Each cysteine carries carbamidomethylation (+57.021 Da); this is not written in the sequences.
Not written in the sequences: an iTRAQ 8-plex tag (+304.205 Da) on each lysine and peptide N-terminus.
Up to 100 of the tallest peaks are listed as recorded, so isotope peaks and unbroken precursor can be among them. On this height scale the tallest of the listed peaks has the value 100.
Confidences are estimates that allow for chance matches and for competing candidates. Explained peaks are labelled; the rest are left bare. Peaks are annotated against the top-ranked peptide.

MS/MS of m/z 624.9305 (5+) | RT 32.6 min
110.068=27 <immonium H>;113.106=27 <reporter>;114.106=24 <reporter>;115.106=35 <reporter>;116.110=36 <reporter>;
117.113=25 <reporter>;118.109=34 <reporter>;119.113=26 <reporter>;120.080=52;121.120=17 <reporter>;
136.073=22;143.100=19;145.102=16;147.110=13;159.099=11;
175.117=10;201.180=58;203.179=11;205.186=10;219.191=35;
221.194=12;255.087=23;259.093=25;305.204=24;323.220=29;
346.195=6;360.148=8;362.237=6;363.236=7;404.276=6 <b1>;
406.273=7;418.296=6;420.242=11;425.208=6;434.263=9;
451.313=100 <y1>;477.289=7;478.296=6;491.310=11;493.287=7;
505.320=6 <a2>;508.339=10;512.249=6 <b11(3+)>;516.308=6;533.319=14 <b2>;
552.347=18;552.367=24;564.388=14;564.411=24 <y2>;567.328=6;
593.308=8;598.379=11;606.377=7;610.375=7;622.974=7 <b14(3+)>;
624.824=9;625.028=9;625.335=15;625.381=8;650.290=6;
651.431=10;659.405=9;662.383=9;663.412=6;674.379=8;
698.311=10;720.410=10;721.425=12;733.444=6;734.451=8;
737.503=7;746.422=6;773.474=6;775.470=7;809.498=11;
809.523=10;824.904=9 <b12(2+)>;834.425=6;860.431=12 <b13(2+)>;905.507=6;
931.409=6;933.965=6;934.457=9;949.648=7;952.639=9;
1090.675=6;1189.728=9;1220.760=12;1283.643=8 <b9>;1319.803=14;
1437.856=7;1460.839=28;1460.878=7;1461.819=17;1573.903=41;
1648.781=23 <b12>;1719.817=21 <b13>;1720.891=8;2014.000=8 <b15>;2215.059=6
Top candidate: VEEVGDHNVHNNAFFAEETLLK
Match confidence: confident, 99%
Could also be: n/a
Modified residues: only the fixed ones | Chemical formula: C125[13C]14H214N36[15N]2O43 | Monoisotopic mass: 3119.6137 Da | Bonds covered: 10 of 21 | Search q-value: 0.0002 | Organism: Arachis hypogaea | Residues whose order the peaks leave open: E3-V9, H10-N11, A16-L20

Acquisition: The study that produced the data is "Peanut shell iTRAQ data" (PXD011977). The sample was prepared from Arachis hypogaea. The sample: run type: fraction series; material: shell; extract: high-pH reversed-phase peptide fraction; itraq channels: mixed treatment conditions. The digestion used trypsin. Acquisition instrument: TripleTOF 5600.